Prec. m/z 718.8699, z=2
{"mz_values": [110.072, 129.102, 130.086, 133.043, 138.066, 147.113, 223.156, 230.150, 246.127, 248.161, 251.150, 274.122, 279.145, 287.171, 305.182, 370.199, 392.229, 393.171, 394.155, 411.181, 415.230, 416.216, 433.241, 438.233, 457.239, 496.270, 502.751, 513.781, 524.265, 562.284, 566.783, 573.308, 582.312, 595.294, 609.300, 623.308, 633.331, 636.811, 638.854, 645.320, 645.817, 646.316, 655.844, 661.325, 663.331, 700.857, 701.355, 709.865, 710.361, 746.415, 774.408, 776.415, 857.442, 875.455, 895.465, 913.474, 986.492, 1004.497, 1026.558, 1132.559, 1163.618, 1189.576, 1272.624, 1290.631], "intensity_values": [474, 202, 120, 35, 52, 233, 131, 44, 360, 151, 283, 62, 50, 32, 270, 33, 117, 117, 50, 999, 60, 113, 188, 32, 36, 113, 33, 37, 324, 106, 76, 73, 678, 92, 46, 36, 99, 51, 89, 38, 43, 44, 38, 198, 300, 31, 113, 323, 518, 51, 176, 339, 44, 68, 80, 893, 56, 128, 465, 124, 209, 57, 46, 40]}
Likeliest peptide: C[Carbamidomethyl]LHLHLTEQGTK
Confidence in the match: 0.99
Modified residues: carbamidomethylation on C1; Formula: C61H101N19O19S; Calculated monoisotopic mass: 1435.7242 Da; Precursor mass error: +0.7 ppm; Matched intensity: 95%; From protein: Transcriptional repressor MprA (mprA, A0A6L9JJ99); Position in protein: 116-127; Organism: Photorhabdus laumondii; Residues whose order the peaks leave open: none
Fragment annotation: y_1 147.113, y_2 248.161, y_3 305.182, y_4 433.241, y_5 562.284, y_6 663.331, y_7 776.415, y_8 913.474, y_8++ 457.239, y_9 1026.558, y_9++ 513.781, y_10 1163.618, y_10++ 582.312, y_11++ 638.854, b_2 274.122, b_3 411.181, b_4 524.265, b_5 661.325, b_6 774.408, b_7 875.455, b_7++ 438.233, b_8 1004.497, b_8++ 502.751, b_9 1132.559, b_9++ 566.783, b_10 1189.576, b_10++ 595.294, b_11 1290.631, b_11++ 645.817, y_1-H2O 129.102, y_1-NH3 130.086, y_2-H2O 230.150, y_3-H2O 287.171, y_4-H2O 415.230, y_4-NH3 416.216, y_6-H2O 645.320, y_8-H2O 895.465, y_10-H2O++ 573.308, b_3-H2O 393.171, b_7-H2O 857.442, b_8-H2O 986.492, b_11-H2O 1272.624, b_11-H2O++ 636.811, a_1 133.043, a_2 246.127, a_4 496.270, a_5 633.331, a_6 746.415, precursor-H2O++ 709.865, precursor-NH3++ 710.361, int(LH-CO) 223.156, int(LH) 251.150, imm(H) 110.072, b_11++ 13C 646.316

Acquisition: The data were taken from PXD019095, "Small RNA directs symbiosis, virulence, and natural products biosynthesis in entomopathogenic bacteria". Organism: Photorhabdus laumondii. Protease used: trypsin. Measured on Q Exactive.